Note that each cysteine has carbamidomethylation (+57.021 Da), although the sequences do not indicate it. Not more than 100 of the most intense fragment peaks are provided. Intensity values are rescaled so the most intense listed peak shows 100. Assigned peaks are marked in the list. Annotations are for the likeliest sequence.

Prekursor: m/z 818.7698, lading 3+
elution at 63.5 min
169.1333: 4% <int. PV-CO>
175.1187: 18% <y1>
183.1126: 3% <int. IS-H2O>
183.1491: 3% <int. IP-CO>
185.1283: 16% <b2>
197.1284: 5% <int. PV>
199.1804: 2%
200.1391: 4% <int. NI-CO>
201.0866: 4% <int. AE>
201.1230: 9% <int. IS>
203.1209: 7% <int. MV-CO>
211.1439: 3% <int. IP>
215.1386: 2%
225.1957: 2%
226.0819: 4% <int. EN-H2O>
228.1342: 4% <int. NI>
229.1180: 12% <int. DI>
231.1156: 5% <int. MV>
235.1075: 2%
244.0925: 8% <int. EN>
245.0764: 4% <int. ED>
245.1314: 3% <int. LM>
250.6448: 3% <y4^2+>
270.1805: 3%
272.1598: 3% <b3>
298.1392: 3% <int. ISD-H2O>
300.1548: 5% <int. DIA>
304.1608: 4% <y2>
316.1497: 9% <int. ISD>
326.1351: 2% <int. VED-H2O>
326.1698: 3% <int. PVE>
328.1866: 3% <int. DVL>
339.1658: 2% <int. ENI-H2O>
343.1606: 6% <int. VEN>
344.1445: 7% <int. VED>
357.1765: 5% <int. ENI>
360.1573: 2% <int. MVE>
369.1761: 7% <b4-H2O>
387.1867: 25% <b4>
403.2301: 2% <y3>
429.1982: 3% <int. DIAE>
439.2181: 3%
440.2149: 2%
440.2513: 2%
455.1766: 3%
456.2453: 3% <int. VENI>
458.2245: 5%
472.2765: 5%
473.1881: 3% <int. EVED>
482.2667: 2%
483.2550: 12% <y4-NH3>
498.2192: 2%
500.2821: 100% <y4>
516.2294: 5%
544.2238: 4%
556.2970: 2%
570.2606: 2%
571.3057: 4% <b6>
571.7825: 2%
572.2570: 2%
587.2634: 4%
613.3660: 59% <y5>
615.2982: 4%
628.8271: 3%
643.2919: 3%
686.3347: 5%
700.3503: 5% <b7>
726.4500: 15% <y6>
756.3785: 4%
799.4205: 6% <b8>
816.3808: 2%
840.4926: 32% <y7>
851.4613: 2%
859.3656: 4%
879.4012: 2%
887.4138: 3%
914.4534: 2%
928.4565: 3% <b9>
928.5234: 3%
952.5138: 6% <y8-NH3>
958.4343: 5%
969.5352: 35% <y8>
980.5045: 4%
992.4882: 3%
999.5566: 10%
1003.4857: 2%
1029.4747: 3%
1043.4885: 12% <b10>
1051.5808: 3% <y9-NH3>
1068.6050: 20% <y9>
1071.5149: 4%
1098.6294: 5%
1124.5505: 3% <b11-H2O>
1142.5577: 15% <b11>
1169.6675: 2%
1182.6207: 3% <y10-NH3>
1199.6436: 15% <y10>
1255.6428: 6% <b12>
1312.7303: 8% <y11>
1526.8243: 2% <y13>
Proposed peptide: AISDIAEVEDVLMVENIIPVER [good]
Formula: C107H180N26O37S
Calculated monoisotopic mass: 2453.2723 Da
Error: +6.2 ppm
Share of listed intensity explained: 81%
Backbone bonds with an ion: 19 of 21
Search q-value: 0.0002
Neutral mass: 2453.288 Da
Order not shown by the fragments: A1-I2, I5-A6

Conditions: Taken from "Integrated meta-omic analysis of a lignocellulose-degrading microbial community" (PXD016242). Conditions of this sample: organism: SEM1b microbial consortium (Ruminiclostridium thermocellum, Coprothermobacter proteolyticus, Methanothermobacter thermautotrophicus and others); material: cells from culture; medium: spruce cellulose medium; time: 18 h. Protease used: trypsin. Mass spectrometer: Q Exactive. Fragmentation method: HCD.